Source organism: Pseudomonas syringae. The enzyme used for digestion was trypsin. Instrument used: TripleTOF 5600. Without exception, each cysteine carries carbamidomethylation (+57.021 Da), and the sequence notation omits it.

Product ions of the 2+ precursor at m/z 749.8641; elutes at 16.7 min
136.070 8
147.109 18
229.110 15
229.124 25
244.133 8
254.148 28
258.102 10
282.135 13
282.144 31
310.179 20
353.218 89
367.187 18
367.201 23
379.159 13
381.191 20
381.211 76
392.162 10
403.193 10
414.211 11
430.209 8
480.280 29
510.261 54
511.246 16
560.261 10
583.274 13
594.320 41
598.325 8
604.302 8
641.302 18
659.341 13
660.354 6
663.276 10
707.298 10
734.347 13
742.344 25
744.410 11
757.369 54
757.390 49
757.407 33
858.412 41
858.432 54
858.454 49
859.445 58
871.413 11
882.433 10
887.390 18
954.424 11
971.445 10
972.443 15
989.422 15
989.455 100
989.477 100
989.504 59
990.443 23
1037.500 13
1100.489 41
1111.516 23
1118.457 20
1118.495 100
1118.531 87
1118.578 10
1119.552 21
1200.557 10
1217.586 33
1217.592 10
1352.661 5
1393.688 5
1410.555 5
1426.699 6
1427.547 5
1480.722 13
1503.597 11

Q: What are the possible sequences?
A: (pyro)-QAVVEMTYNLGYK (confident, 99%)

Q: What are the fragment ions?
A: 989.477 -> y8; 353.218 -> a4; 1118.531 -> y9; 381.211 -> b4; 858.432 -> y7; 510.261 -> b5; 757.390 -> y6; 594.320 -> y5; 1100.489 -> y9-H2O; 1217.586 -> y10; 282.144 -> b3; 480.280 -> y4; 254.148 -> a3; 742.344 -> b7; 367.201 -> y3; 310.179 -> y2; 641.302 -> b6; 887.390 -> b8-H2O; 972.443 -> y8-NH3; 379.159 -> internal TYN; 1200.557 -> y10-NH3

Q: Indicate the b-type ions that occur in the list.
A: b3, b4, b5, b6 and b7.

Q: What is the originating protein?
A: DUF3828 domain-containing protein (BW686_24820, A0A244EJT5), residues 119 to 131; number of other genes with the same peptide: 6.

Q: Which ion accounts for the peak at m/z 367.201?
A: The identity of the m/z 367.201 peak is y3: the last 3 residues (GYK), charge 1+.

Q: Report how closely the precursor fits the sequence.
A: From the calculated m/z, 749.8660, an error of -2.5 ppm follows.